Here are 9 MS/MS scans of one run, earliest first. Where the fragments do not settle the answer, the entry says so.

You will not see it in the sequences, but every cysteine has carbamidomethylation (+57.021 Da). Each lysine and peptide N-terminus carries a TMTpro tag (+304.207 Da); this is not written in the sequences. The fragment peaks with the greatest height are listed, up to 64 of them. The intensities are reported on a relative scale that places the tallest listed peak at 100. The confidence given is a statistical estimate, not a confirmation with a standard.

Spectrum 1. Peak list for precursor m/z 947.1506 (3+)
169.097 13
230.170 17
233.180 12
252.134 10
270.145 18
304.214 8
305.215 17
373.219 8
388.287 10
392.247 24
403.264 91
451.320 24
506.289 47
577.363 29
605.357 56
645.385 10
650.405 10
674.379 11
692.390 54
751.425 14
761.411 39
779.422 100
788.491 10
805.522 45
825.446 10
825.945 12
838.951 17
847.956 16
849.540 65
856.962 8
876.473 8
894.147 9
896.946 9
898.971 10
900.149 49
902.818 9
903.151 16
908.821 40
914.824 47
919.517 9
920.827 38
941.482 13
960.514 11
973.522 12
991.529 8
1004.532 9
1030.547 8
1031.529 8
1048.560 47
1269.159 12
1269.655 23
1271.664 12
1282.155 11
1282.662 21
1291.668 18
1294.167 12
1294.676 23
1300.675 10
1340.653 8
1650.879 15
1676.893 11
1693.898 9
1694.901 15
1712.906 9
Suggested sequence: SNVSSPATPTASSSSSTT(+79.97)PTRK (confidence 30%) or SNVSSPATPTASS(+79.97)SSSTTPTRK (confidence 10%) or SNVSSPATPTASSSS(+79.97)STTPTRK (confidence 10%) or SNVSSPATPTASSSSS(+79.97)TTPTRK (confidence 10%) or none of these (confidence 40%)
Fragment annotation (first sequence): 451.320 y1; 304.214 y2++; 805.522 y4; 403.264 y4++; 392.247 b1; 506.289 b2; 605.357 b3; 692.390 b4; 779.422 b5; 876.473 b6; 1048.560 b8; 788.491 y4-NH3; 1693.898 y14-H3PO4; 674.379 b4-H2O; 761.411 b5-H2O; 1030.547 b8-H2O; 1031.529 b8-NH3; 1300.675 b11-NH3; 577.363 a3; 751.425 a5; 941.482 p-NH3+++; 169.097 internal PA; 252.134 internal PAT-H2O; 270.145 internal PAT; 305.215 tag ion; 1694.901 y14-H3PO4 iso1

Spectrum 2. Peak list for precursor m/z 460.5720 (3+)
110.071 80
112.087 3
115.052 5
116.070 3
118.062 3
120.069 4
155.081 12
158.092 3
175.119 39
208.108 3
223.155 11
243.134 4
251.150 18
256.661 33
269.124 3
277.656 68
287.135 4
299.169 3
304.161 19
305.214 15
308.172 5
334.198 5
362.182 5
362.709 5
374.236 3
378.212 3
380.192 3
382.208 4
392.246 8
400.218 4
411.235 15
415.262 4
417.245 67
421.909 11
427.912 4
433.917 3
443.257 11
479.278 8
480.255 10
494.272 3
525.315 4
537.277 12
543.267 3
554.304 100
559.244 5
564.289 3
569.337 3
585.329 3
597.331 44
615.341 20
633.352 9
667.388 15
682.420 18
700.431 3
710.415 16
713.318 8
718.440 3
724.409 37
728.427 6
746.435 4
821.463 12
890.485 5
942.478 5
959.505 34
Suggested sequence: SS(+79.97)PGIHLER (confidence 98%)
Mods: phosphorylation on S2
Fragment annotation: 175.119 y1; 304.161 y2; 417.245 y3; 554.304 y4; 277.656 y4++; 667.388 y5; 334.198 y5++; 724.409 y6; 362.709 y6++; 821.463 y7; 411.235 y7++; 392.246 b1; 559.244 b2; 713.318 b4; 158.092 y1-NH3; 287.135 y2-NH3; 400.218 y3-NH3; 537.277 y4-NH3; 890.485 y8-H3PO4; 615.341 b4-H3PO4; 728.427 b5-H3PO4; 427.912 p-H3PO4+++; 155.081 internal PG; 223.155 internal IH-CO; 243.134 internal LE; 251.150 internal IH; 308.172 internal GIH; 362.182 internal HLE-H2O; 380.192 internal HLE; 110.071 imm. H; 112.087 imm. R-NH3; 305.214 tag ion

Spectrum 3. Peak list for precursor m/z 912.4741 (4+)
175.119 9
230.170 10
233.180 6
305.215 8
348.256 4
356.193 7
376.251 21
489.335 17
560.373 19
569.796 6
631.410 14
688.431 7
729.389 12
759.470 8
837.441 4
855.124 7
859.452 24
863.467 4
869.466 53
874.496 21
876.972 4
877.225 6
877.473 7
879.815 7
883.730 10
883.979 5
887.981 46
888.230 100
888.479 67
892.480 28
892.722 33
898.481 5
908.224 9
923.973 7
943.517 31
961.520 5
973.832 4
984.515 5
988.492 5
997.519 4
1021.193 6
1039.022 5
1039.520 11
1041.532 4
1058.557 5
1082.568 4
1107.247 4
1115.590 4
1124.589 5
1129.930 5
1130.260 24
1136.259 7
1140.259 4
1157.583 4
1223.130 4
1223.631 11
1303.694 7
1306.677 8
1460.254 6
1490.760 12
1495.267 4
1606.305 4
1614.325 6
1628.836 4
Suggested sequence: ALAAGADS(+79.97)PKTEEARPSPAPGPGTPTGTPTR (confidence 95%) or ALAAGADSPKT(+79.97)EEARPSPAPGPGTPTGTPTR (confidence 5%)
Mods: phosphorylation on S8
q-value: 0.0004
Fragment annotation (first sequence): 175.119 y1; 729.389 y7; 984.515 y10; 1041.532 y11; 569.796 y12++; 1306.677 y14; 1490.760 y16; 859.452 y18++; 923.973 y19++; 988.492 y20++; 1039.022 y21++; 376.251 b1; 489.335 b2; 560.373 b3; 631.410 b4; 688.431 b5; 759.470 b6; 874.496 b7; 356.193 y3-NH3; 1495.267 y28-H3PO4++; 943.517 b8-H3PO4; 348.256 a1; 887.981 p-H3PO4++++; 908.224 p-NH3++++; 305.215 tag ion; 888.230 p-H3PO4++++ iso1; 888.479 p-H3PO4++++ iso2; 1039.520 y21++ iso1

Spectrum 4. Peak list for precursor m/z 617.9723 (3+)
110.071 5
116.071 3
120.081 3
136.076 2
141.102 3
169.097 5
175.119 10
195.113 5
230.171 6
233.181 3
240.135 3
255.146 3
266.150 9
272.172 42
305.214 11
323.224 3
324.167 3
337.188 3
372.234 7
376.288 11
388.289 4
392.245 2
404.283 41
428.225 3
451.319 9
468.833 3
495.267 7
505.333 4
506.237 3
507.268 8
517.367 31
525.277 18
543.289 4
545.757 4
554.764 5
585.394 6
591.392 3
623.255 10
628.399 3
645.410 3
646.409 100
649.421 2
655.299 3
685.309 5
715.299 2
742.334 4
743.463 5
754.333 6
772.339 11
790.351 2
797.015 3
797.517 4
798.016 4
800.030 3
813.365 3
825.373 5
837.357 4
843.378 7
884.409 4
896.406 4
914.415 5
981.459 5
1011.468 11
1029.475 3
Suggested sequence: VIEPPAASCPSS(+79.97)PR (confidence 95%)
Mods: phosphorylation on S12
Fragment annotation: 175.119 y1; 272.172 y2; 623.255 y5; 404.283 b1; 517.367 b2; 646.409 b3; 743.463 b4; 255.146 y2-NH3; 428.225 y4-H3PO4; 525.277 y5-H3PO4; 685.309 y6-H3PO4; 772.339 y7-H3PO4; 843.378 y8-H3PO4; 914.415 y9-H3PO4; 1011.468 y10-H3PO4; 506.237 y10-H3PO4++; 554.764 y11-H3PO4++; 628.399 b3-H2O; 376.288 a1; 141.102 internal PA-CO; 169.097 internal PA; 195.113 internal PP; 240.135 internal PAA; 266.150 internal PPA; 337.188 internal PPAA; 305.214 tag ion

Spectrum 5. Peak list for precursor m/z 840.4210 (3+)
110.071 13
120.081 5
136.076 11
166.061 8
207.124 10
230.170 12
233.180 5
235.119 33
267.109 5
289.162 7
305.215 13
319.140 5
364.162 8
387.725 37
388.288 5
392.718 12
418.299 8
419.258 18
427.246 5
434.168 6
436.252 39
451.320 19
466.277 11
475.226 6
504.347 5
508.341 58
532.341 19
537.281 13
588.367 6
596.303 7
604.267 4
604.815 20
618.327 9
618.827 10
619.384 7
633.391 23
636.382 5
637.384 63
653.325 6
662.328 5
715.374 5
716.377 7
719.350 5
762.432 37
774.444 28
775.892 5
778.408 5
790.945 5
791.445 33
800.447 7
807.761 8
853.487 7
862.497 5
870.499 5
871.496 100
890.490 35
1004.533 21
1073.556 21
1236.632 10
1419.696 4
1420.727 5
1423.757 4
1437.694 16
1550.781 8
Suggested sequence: NLTEQNS(+79.97)YSNIPHEGK (confidence 90%) or NLTEQNSYS(+79.97)NIPHEGK (confidence 5%)
Mods: phosphorylation on S7
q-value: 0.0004
Fragment annotation (first sequence): 451.320 y1; 508.341 y2; 637.384 y3; 774.444 y4; 387.725 y4++; 871.496 y5; 436.252 y5++; 419.258 b1; 532.341 b2; 633.391 b3; 762.432 b4; 890.490 b5; 1004.533 b6; 853.487 y5-H2O; 427.246 y5-H2O++; 1073.556 b7-H3PO4; 1437.694 b10-H3PO4; 1550.781 b11-H3PO4; 504.347 a2; 862.497 a5; 807.761 p-H3PO4+++; 207.124 internal PH-CO; 235.119 internal PH; 267.109 internal HE; 364.162 internal PHE; 110.071 imm. H; 136.076 imm. Y; 305.215 tag ion

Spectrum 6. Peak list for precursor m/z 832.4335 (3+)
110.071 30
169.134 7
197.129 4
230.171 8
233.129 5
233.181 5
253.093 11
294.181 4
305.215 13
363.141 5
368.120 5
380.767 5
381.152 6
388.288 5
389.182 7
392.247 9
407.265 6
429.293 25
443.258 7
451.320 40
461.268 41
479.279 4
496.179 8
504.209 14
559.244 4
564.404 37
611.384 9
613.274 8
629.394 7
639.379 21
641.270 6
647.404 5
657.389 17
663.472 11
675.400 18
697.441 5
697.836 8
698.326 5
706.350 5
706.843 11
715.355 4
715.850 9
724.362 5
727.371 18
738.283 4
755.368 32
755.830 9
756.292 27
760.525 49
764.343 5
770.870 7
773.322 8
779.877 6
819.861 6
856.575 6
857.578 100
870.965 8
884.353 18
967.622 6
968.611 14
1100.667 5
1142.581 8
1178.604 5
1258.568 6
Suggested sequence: SS(+79.97)PVPYQDHDQPPVLK (confidence 98%)
Mods: phosphorylation on S2
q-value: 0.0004
Fragment annotation: 451.320 y1; 564.404 y2; 663.472 y3; 760.525 y4; 380.767 y4++; 857.578 y5; 429.293 y5++; 1100.667 y7; 870.965 y12++; 392.247 b1; 559.244 b2; 755.368 b4; 1258.568 b8; 755.830 b10++; 819.861 b11++; 968.611 y6-NH3; 461.268 b2-H3PO4; 657.389 b4-H3PO4; 706.843 b10-H3PO4++; 770.870 b11-H3PO4++; 727.371 a4; 169.134 internal PV-CO; 197.129 internal PV; 253.093 internal DH; 294.181 internal PVP; 368.120 internal DHD; 381.152 internal QDH; 389.182 internal PYQ; 407.265 internal PPVL; 496.179 internal QDHD; 504.209 internal PYQD; 641.270 internal PYQDH; 756.292 internal PYQDHD; 110.071 imm. H; 305.215 tag ion

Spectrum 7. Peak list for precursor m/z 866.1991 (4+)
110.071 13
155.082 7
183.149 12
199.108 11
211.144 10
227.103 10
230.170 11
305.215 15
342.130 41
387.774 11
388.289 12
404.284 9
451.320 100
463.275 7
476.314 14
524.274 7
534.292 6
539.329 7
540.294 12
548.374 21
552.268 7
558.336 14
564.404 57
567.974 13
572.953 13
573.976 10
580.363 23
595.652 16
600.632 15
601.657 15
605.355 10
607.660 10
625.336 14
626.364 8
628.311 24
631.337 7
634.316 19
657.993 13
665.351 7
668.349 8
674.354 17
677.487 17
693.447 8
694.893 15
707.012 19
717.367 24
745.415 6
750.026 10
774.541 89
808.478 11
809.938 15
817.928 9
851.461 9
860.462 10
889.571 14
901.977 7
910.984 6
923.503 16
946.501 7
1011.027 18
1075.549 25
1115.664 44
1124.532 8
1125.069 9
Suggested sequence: KVS(+79.97)GDSSHTETTAEEVPEDPLLK (confidence 80%) or KVSGDS(+79.97)SHTETTAEEVPEDPLLK (confidence 10%) or KVSGDSS(+79.97)HTETTAEEVPEDPLLK (confidence 10%)
Fragment annotation (first sequence): 451.320 y1; 564.404 y2; 677.487 y3; 774.541 y4; 387.774 y4++; 889.571 y5; 1115.664 y7; 558.336 y7++; 572.953 b10+++; 707.012 b14+++; 1124.532 b15++; 750.026 b15+++; 539.329 b5-H3PO4++; 626.364 b7-H3PO4++; 694.893 b8-H3PO4++; 745.415 b9-H3PO4++; 809.938 b10-H3PO4++; 860.462 b11-H3PO4++; 910.984 b12-H3PO4++; 946.501 b13-H3PO4++; 1011.027 b14-H3PO4++; 1075.549 b15-H3PO4++; 183.149 internal PL-CO; 199.108 internal PE-CO; 211.144 internal PL; 227.103 internal PE; 342.130 internal PED; 552.268 internal PEDPL; 665.351 internal PEDPLL; 110.071 imm. H; 305.215 tag ion

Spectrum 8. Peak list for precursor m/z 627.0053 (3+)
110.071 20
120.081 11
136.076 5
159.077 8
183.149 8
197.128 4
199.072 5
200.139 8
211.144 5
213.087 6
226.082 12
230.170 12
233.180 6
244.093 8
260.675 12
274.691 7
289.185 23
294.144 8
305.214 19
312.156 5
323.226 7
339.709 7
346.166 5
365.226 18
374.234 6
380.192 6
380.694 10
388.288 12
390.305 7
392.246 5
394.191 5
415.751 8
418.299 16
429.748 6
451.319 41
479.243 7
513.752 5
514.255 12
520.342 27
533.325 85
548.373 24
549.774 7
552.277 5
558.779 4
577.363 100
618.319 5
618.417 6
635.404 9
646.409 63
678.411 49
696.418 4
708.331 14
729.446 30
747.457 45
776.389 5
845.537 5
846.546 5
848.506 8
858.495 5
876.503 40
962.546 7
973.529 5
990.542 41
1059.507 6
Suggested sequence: LDLTENLTGS(+79.97)K (confidence 99%)
Mods: phosphorylation on S10
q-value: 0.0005
Fragment annotation: 451.319 y1; 618.319 y2; 776.389 y4; 418.299 b1; 533.325 b2; 646.409 b3; 747.457 b4; 876.503 b5; 990.542 b6; 520.342 y2-H3PO4; 260.675 y2-H3PO4++; 577.363 y3-H3PO4; 289.185 y3-H3PO4++; 678.411 y4-H3PO4; 339.709 y4-H3PO4++; 729.446 b4-H2O; 858.495 b5-H2O; 390.305 a1; 618.417 a3; 848.506 a5; 962.546 a6; 159.077 internal TG; 226.082 internal EN-H2O; 244.093 internal EN; 305.214 tag ion

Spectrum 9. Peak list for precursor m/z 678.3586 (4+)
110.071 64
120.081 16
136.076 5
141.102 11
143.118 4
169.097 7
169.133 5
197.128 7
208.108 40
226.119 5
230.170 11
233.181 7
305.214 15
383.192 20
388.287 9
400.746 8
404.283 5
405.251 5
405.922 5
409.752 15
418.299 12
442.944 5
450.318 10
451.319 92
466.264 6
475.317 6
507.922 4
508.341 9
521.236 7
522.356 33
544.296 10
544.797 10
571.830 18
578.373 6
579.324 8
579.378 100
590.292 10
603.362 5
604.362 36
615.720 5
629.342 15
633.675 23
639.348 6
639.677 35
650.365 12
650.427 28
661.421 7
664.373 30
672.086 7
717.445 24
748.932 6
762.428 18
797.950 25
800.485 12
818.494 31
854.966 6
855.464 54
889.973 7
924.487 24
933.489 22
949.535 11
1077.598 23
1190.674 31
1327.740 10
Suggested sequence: LGELTMQLHPVADSS(+79.97)PAGAK (confidence 65%) or LGELTMQLHPVADS(+79.97)SPAGAK (confidence 35%)
Fragment annotation (first sequence): 451.319 y1; 522.356 y2; 579.378 y3; 418.299 b1; 475.317 b2; 604.362 b3; 717.445 b4; 818.494 b5; 949.535 b6; 1077.598 b7; 1190.674 b8; 1327.740 b9; 664.373 b9++; 762.428 b11++; 797.950 b12++; 855.464 b13++; 800.485 b5-H2O; 889.973 b14-H2O++; 933.489 b15-H3PO4++; 141.102 internal PA-CO; 169.097 internal PA; 169.133 internal PV-CO; 197.128 internal PV; 226.119 internal PAG; 383.192 internal PVAD; 110.071 imm. H; 305.214 tag ion

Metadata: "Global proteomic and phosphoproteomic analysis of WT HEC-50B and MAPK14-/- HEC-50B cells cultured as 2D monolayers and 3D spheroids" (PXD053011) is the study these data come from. Sample from Homo sapiens. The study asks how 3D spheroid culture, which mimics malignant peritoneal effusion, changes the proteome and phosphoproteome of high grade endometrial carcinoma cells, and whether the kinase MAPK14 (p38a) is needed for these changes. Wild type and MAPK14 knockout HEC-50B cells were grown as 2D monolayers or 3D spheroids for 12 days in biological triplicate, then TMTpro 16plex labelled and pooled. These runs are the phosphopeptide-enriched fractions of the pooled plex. Sample details: strain: HEC-50B; material: cells; time: 12 days culture; extract: phosphopeptides (Fe-NTA enrichment); mixed conditions: wild type and MAPK14 knockout, 2D monolayer and 3D spheroid; fraction: 2. The peptides come from proteins digested with trypsin. Spectra from Orbitrap Exploris 480, fragmentation method HCD.